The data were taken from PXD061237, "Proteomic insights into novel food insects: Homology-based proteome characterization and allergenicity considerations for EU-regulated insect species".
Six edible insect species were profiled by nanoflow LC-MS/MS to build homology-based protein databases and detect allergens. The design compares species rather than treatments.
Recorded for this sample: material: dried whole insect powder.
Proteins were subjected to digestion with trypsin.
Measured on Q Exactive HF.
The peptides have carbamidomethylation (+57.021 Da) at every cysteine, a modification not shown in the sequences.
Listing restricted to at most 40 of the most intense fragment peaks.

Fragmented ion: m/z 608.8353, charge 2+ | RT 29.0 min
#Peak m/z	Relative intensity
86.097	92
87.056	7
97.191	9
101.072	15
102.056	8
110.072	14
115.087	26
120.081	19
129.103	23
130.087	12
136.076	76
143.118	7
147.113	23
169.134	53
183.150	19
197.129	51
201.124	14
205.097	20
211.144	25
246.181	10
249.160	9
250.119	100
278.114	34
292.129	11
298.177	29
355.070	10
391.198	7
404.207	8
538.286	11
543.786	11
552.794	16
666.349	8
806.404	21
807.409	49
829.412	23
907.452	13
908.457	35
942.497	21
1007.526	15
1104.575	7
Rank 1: IPVTPSEAFQK
Confidence: 99%
Close rivals: none found
Mods: none
Mass error: +5.0 ppm
Explained intensity: 33%
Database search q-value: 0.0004
From protein: glutamate dehydrogenase [NAD(P)(+)] (HERILL_LOCUS13837, A0A7R8V242)
Protein positions: 491-501
Precursor neutral mass: 1215.656 Da
Order taken from the database: I1-P2, P5-F9
Peaks accounted for: 86.097 (imm(L/I)), 101.072 (imm(Q)), 102.056 (imm(E)), 120.081 (imm(F)), 129.103 (y1-H2O), 130.087 (y1-NH3), 147.113 (y1), 183.150 (a2), 211.144 (b2), 298.177 (internal PVT), 806.404 (y7), 907.452 (y8), 942.497 (b9)